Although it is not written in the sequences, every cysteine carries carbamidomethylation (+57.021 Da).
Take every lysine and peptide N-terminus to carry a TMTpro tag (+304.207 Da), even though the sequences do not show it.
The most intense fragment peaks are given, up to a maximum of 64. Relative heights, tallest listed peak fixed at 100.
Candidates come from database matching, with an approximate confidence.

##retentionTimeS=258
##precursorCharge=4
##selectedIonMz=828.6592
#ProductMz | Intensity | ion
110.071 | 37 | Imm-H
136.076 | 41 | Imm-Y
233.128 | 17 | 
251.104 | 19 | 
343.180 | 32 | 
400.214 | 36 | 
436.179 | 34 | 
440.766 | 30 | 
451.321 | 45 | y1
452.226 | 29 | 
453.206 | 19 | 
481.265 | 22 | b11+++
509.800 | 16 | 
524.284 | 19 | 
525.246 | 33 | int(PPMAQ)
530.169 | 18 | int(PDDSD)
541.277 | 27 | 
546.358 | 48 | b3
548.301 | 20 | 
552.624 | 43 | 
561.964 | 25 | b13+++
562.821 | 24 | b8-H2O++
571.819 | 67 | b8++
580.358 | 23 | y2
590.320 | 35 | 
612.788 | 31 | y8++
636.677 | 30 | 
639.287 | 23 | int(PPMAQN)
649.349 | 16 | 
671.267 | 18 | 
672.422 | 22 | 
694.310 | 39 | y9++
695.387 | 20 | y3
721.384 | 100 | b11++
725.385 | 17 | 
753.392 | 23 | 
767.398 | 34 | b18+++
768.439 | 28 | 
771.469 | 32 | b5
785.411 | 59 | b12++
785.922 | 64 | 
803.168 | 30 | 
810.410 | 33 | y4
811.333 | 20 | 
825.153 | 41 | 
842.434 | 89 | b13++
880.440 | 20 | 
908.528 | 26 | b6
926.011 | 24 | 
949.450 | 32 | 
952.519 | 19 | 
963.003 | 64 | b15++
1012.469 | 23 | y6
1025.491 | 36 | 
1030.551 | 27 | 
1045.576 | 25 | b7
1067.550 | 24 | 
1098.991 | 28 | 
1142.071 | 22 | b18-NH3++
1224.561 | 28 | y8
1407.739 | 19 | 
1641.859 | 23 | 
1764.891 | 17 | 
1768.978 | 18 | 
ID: AGIPQHHPPMAQNLQYPDDSDDEK
ID confidence: very high
Mods: only the fixed ones
Elemental formula: C131[13C]14H221N35[15N]4O47S
Calculated mass: 3310.6174 Da
Error: -2.9 ppm
Intensity explained: 52%
From protein: Nectin-1 (NECTIN1, Q15223)
Organism: Homo sapiens
Stretches of unproven order: A1-I3, P4-Q5, P9-A11, L14-Q15, P17-D18, D19-S20

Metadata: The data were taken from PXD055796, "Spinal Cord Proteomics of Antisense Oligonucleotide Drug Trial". The sample originates from Homo sapiens. The sample: run type: fraction series; material: spinal cord tissue; extract: high-pH reversed-phase peptide fraction; fraction: 62. Proteins were proteolysed with trypsin. Instrument: Orbitrap Astral, HCD.